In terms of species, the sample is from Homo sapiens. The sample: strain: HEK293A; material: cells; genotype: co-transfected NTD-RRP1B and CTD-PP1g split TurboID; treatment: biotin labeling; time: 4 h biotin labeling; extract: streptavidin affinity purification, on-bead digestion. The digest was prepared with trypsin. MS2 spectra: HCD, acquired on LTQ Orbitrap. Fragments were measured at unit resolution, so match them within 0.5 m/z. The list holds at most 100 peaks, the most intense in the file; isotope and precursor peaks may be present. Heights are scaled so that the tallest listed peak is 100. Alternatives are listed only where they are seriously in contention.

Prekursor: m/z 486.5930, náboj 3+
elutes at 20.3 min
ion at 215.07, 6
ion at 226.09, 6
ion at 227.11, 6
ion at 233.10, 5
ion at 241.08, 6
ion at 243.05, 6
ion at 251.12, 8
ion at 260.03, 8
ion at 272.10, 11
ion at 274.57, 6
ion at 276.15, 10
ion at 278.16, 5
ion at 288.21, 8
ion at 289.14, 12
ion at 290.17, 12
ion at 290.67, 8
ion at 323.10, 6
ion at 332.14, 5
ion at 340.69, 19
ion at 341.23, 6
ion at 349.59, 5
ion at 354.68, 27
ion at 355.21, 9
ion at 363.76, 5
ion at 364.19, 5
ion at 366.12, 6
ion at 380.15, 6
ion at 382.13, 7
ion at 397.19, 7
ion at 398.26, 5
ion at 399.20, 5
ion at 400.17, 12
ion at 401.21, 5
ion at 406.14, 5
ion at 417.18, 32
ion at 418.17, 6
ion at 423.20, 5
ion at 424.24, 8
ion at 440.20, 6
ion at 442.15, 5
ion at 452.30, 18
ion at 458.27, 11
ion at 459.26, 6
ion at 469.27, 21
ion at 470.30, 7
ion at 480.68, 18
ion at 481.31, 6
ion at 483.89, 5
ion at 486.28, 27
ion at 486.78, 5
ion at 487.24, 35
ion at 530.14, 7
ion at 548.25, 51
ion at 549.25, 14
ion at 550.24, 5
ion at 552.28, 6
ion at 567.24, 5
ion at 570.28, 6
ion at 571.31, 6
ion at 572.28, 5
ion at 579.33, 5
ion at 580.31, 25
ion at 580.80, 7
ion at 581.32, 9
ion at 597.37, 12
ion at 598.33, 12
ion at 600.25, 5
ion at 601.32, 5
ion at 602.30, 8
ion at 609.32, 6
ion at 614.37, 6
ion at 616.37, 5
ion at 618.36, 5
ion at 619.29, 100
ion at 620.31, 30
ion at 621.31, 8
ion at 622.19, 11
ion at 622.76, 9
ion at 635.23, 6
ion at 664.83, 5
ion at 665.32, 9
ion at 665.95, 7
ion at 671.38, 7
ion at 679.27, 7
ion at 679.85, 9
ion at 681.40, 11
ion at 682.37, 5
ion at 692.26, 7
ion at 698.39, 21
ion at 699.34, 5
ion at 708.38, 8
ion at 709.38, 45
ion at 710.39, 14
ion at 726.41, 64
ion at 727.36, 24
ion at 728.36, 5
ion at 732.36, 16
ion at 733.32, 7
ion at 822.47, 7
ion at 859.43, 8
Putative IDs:
1. QLRAQEIAMQNR	confident
Modified residues: none; Chemical formula: C59H104N22O19S; Calculated monoisotopic mass: 1456.7569 Da; Explained intensity: 45%; Cleavages seen: 8 of 11; Species: Homo sapiens
Peak annotations: 272.10 = y2-NH3; 289.14 = y2; 354.68 = b6-H2O²⁺; 400.17 = y3-NH3; 417.18 = y3; 418.17 = y3 isotope; 469.27 = b4; 470.30 = b4 isotope; 480.68 = precursor-H2O³⁺; 548.25 = y4; 549.25 = y4 isotope; 579.33 = b5-H2O; 580.31 = b5-NH3; 597.37 = b5; 602.30 = y5-NH3; 619.29 = y5; 620.31 = y5 isotope; 665.32 = y11²⁺; 708.38 = b6-H2O; 726.41 = b6; 727.36 = b6 isotope; 732.36 = y6; 733.32 = y6 isotope